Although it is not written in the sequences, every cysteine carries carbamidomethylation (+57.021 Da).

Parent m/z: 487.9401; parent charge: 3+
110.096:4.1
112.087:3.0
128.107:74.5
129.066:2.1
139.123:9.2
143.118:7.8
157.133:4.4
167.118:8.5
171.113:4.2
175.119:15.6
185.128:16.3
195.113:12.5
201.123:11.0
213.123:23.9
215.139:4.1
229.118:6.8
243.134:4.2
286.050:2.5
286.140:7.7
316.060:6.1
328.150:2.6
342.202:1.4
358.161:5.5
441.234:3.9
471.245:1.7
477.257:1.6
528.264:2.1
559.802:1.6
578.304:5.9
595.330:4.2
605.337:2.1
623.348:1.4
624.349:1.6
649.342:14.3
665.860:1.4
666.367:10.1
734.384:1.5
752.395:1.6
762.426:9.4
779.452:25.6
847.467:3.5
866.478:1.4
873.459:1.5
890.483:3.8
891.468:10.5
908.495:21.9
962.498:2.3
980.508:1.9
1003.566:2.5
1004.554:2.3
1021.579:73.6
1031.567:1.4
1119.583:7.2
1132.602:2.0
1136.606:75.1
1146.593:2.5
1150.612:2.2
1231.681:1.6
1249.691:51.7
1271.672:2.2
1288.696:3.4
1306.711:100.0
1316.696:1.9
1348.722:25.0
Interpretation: (ac)-LGLDIEIATYRR
Posterior probability: 0.85
Elemental formula: C65H108N18O20
Monoisotopic mass: 1460.7987 Da
Precursor error: -0.2 ppm
Matched intensity: 86%
Cleavages seen: 9 of 11
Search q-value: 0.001
Measured neutral mass: 1460.798 Da
Order taken from the database: T9-R11
Peaks accounted for:
110.096:4.1 none
112.087:3.0 R-NH3 immonium
128.107:74.5 a1
129.066:2.1 none
139.123:9.2 none
143.118:7.8 internal-GL-CO
157.133:4.4 none
167.118:8.5 none
171.113:4.2 internal-GL
175.119:15.6 y1
185.128:16.3 a2
195.113:12.5 b2-H2O
201.123:11.0 internal-LD-CO
213.123:23.9 b2
215.139:4.1 internal-IE-CO
229.118:6.8 internal-LD
243.134:4.2 internal-IE
286.050:2.5 none
286.140:7.7 internal-GLD
316.060:6.1 none
328.150:2.6 none
342.202:1.4 internal-LDI
358.161:5.5 internal-DIE
441.234:3.9 b4
471.245:1.7 internal-LDIE
477.257:1.6 y3-NH3
528.264:2.1 none
559.802:1.6 y9-H2O^2
578.304:5.9 y4-NH3
595.330:4.2 y4
605.337:2.1 none
623.348:1.4 none
624.349:1.6 none
649.342:14.3 y5-NH3
665.860:1.4 none
666.367:10.1 y5
734.384:1.5 none
752.395:1.6 none
762.426:9.4 y6-NH3
779.452:25.6 y6
847.467:3.5 none
866.478:1.4 none
873.459:1.5 none
890.483:3.8 y7-H2O
891.468:10.5 y7-NH3
908.495:21.9 y7
962.498:2.3 none
980.508:1.9 none
1003.566:2.5 y8-H2O
1004.554:2.3 y8-NH3
1021.579:73.6 y8
1031.567:1.4 none
1119.583:7.2 y9-NH3
1132.602:2.0 none
1136.606:75.1 y9
1146.593:2.5 none
1150.612:2.2 none
1231.681:1.6 y10-H2O
1249.691:51.7 y10
1271.672:2.2 none
1288.696:3.4 y11-H2O
1306.711:100.0 y11
1316.696:1.9 none
1348.722:25.0 none

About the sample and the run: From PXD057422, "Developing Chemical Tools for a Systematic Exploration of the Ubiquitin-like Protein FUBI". Species: Homo sapiens. Conditions of this sample: strain: HEK293T; material: cell lysate pulldown; extract: neutravidin affinity pulldown. The peptides result from digestion with trypsin. Instrument of acquisition: Orbitrap Exploris 480. Note that fragments of known charge are reported as if singly charged.